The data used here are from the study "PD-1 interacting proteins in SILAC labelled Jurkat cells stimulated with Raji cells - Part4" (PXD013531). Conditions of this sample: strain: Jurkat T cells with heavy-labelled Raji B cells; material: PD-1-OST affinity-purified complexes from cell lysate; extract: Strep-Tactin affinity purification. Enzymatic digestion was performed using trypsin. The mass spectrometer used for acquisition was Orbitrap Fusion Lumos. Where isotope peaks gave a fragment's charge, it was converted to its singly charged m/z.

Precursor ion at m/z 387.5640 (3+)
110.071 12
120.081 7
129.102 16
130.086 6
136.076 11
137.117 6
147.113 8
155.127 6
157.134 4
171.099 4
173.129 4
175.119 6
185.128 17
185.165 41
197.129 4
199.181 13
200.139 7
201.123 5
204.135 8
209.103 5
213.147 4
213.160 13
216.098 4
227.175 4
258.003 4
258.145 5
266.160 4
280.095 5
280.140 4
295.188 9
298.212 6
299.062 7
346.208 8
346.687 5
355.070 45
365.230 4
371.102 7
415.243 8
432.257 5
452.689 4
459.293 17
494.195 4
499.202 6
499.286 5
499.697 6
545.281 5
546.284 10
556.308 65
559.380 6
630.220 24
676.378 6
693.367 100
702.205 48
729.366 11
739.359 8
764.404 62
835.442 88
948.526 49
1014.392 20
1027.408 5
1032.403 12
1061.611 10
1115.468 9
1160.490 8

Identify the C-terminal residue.
R, arginine.

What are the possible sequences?
VLIAAHGNSLR[Label:13C(6)15N(4)] (prob. 0.99)

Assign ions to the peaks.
{"y6": 693.367, "y8": 835.442, "y5": 556.308, "y7": 764.404, "y9": 948.526, "a2": 185.165, "y1": 185.128, "LI-CO internal": 199.181, "b2": 213.160, "H immonium": 110.071, "y10": 1061.611, "y2": 298.212, "y4": 499.286, "SL internal": 201.123, "AH internal": 209.103, "AAH internal": 280.140, "SL-CO internal": 173.129, "LI internal": 227.175}

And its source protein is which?
Phosphoglycerate mutase 2 (PGAM2, P15259), residues 181 to 191 (shared; other genes: 1).